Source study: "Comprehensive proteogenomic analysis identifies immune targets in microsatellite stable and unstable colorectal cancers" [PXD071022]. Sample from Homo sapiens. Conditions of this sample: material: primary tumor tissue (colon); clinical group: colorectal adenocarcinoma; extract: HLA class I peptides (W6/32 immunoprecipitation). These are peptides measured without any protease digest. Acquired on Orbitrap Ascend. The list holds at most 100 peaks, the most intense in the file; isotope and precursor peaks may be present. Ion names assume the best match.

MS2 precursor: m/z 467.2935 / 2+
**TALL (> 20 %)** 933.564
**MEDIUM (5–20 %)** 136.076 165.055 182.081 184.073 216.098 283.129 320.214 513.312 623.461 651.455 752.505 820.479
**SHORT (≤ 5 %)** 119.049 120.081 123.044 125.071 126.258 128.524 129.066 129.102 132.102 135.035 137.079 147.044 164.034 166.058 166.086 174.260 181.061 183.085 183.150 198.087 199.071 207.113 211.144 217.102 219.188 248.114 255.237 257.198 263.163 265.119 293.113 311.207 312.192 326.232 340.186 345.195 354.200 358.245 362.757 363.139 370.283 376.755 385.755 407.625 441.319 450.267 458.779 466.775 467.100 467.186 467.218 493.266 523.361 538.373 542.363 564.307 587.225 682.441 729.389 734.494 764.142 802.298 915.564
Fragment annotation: y1 182.08; y2 283.13; y4 493.27; y5 564.31; b2 257.20; b3 370.28; b4 441.32; b5 538.37; b6 651.46; b6++ 326.23; b7 752.51; b7++ 376.76; y2-H2O 265.12; b7-H2O 734.49; a6 623.46; precursor-NH3++ 458.78; internal PIT 312.19; imm. Y 136.08; imm. Y isotope 137.08; y1 isotope 183.09
What it could be:
  KKLAPITY	near certain
Error: +3.1 ppm
Intensity explained: 30%
Bond coverage: 6 of 7
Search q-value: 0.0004
Neutral mass: 932.572 Da
Order taken from the database: none